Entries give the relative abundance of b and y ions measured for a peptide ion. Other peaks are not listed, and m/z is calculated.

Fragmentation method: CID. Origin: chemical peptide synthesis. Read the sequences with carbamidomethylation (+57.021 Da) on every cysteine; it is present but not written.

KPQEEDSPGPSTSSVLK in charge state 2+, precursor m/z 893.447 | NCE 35
260.20   30 y2
354.21   20 b3
359.27   20 y3
446.30   40 y4
483.26   30 b4
484.72   80 b9^2
533.33   70 y5
576.76   20 b11^2
612.30   80 b5
627.29   50 b12^2
634.38   50 y6
652.32   10 y13^2
714.32   20 b14^2
721.41   30 y7
727.33   689 b6
763.85   50 b15^2
780.87   60 y15^2
814.36   380 b7
818.46   130 y8
820.39   120 b16^2
829.40   320 y16^2
875.48   539 y9
911.41   20 b8
968.43   80 b9
972.54   649 y10
1059.57   999 y11
1065.48   10 b10
1152.52   50 b11
1174.59   180 y12
1253.56   60 b12
1303.64   90 y13
1340.60   40 b13
1427.63   40 b14
1432.68   270 y14
1526.70   160 b15
1560.74   100 y15
1639.78   100 b16
1657.79   60 y16

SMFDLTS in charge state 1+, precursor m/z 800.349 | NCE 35
366.15   20 b3
435.21   30 y4
481.18   120 b4
582.28   100 y5
594.26   739 b5
695.31   999 b6

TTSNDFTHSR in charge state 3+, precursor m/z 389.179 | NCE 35
175.12   48 y1
203.10   95 b2
381.68   24 y6^2
399.21   12 y3
438.70   24 y7^2
482.22   999 y8^2
532.74   83 y9^2

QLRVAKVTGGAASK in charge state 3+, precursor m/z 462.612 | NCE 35
147.11   30 y1
199.63   20 b3^2
234.14   30 y2
242.15   10 b2
296.16   40 y7^2
305.18   20 y3
345.69   100 y8^2
348.73   80 b6^2
376.22   40 y4
398.25   709 b3
409.74   50 y9^2
433.24   90 y5
445.26   160 y10^2
448.79   60 b8^2
477.30   10 b9^2
490.26   450 y6
494.79   20 y11^2
497.32   30 b4
541.33   30 b11^2
568.36   220 b5
572.84   120 y12^2
576.85   50 b12^2
591.31   999 y7
620.36   230 b13^2
629.39   280 y13^2
690.38   240 y8
696.45   340 b6
795.52   40 b7

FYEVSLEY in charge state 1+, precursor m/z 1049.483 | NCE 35
311.12   50 y2
424.21   10 y3
440.18   170 b3
511.24   90 y4
539.25   170 b4
610.31   80 y5
626.28   100 b5
739.35   509 y6
868.41   999 b7

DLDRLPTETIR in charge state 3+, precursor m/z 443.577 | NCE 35
229.12   413 b2
307.17   34 b5^2
344.15   34 b3
355.70   52 b6^2
358.70   207 y6^2
389.25   69 y3
406.22   103 b7^2
415.24   17 y7^2
470.74   52 b8^2
493.29   52 y8^2
500.25   17 b4
518.29   69 y4
550.81   999 y9^2
613.33   121 b5
619.34   52 y5
716.39   34 y6

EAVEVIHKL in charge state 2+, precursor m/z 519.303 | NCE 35
201.09   62 b2
260.20   99 y2
300.16   25 b3
369.73   37 y6^2
389.71   37 b7^2
397.26   111 y3
419.26   99 y7^2
429.20   25 b4
453.76   173 b8^2
454.78   86 y8^2
510.34   999 y4
528.27   12 b5
609.41   111 y5
641.35   25 b6
738.45   148 y6
778.41   62 b7
837.52   62 y7
906.50   25 b8
908.56   12 y8

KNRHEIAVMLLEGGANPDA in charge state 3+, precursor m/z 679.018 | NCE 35
302.13   110 y3
416.18   30 y4
425.24   10 b7^2
474.77   20 b8^2
540.29   40 b9^2
596.83   90 b10^2
601.26   30 y7
653.38   90 b11^2
665.35   30 b5
717.90   130 b12^2
730.30   20 y8
746.41   30 b13^2
774.92   40 b14^2
810.44   160 b15^2
843.38   20 y9
867.46   999 b16^2
896.95   20 y17^2
953.98   30 y18^2
973.50   40 b18^2
1087.51   10 y11

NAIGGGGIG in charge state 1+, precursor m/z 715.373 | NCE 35
299.17   20 b3
356.19   20 b4
360.19   30 y5
413.21   30 b5
417.21   310 y6
470.24   60 b6
527.26   140 b7
530.29   290 y7
601.33   40 y8
640.34   999 b8

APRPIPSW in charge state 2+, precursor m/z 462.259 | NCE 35
169.10   30 b2
205.10   140 y1
292.13   30 y2
316.70   50 b6^2
325.20   70 b3
360.21   30 b7^2
378.21   220 y6^2
389.18   779 y3
422.25   20 b4
426.74   40 y7^2
535.34   999 b5
599.32   60 y5
632.39   20 b6
719.42   330 b7
755.42   50 y6

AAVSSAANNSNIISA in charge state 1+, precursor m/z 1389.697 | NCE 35
558.29   10 b7
672.33   30 b8
718.37   10 y7
786.37   60 b9
832.42   60 y8
873.41   70 b10
903.45   90 y9
974.49   30 y10
987.45   90 b11
1061.52   50 y11
1100.53   999 b12
1148.55   110 y12
1213.62   739 b13
1247.62   80 y13
1300.65   270 b14
1318.66   10 y14

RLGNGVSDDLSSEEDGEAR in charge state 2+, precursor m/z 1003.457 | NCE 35
432.22   567 y4
441.26   27 b4
457.72   13 b9^2
498.28   27 b5
547.25   108 y5
557.78   40 b11^2
597.35   54 b6
601.29   27 b12^2
661.77   27 y12^2
676.29   149 y6
684.38   67 b7
783.33   67 y15^2
787.85   40 b15^2
799.41   810 b8
805.33   40 y7
816.36   67 b16^2
868.86   40 y17^2
880.88   40 b17^2
892.36   122 y8
914.43   959 b9
916.40   81 b18^2
925.41   67 y18^2
979.40   189 y9
1027.52   95 b10
1092.48   985 y10
1114.55   54 b11
1201.58   27 b12
1207.51   688 y11
1322.53   54 y12
1330.62   243 b13
1409.57   54 y13
1459.67   162 b14
1508.63   13 y14
1565.66   54 y15
1574.69   999 b15
1631.71   27 b16
1736.72   67 y17
1760.76   230 b17
1831.79   67 b18
1849.80   54 y18

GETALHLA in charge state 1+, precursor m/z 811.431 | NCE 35
340.20   120 y3
453.28   30 y4
472.24   40 b5
524.32   10 y5
609.30   410 b6
625.37   60 y6
722.38   999 b7